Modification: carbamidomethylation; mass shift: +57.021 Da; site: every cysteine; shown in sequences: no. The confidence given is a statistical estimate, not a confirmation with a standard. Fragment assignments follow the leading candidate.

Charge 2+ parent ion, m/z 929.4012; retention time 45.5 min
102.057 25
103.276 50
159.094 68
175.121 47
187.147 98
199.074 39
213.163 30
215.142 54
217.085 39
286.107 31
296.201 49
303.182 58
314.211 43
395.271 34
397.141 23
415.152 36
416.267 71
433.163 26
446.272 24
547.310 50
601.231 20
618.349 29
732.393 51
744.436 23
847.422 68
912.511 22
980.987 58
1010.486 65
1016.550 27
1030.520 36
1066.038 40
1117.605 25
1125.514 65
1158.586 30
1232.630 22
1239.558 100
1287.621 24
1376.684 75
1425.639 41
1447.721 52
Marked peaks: a1 102.057; imm(W) 159.094; y1 175.121; b2-H2O 199.074; b2 217.085; b3-H2O 286.107; y2 303.182; b4-H2O 415.152; y3 416.267; b4 433.163; y4 547.310; b5-H2O 601.231; y5 618.349; y6 732.393; y7 847.422; y8 1010.486; y9 1125.514; y10 1239.558; y11 1425.639
Best candidate: ESSEWNDYDNAMLQR - almost certain, 99%
Chemical formula: C77H112N22O30S
Monoisotopic mass: 1856.7635 Da
Mass error: +13.1 ppm
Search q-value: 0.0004
Protein: Alkaline phosphatase (CKN69_12880, A0A2R8A1R6)
Residues: 505-519
Protein's organism: Carnobacterium divergens
Neutral mass: 1856.788 Da
Stretches of unproven order: E1-S2, S3-E4

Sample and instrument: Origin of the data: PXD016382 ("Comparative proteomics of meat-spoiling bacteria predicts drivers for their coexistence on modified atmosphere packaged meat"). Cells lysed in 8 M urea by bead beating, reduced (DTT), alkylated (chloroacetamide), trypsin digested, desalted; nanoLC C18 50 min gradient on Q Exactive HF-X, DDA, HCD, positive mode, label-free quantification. Sample conditions: material: bacterial cells; medium: meat simulation medium; time: exponential growth phase. Digested with trypsin. Peptides were fragmented with HCD and the spectra were recorded on Q Exactive HF-X.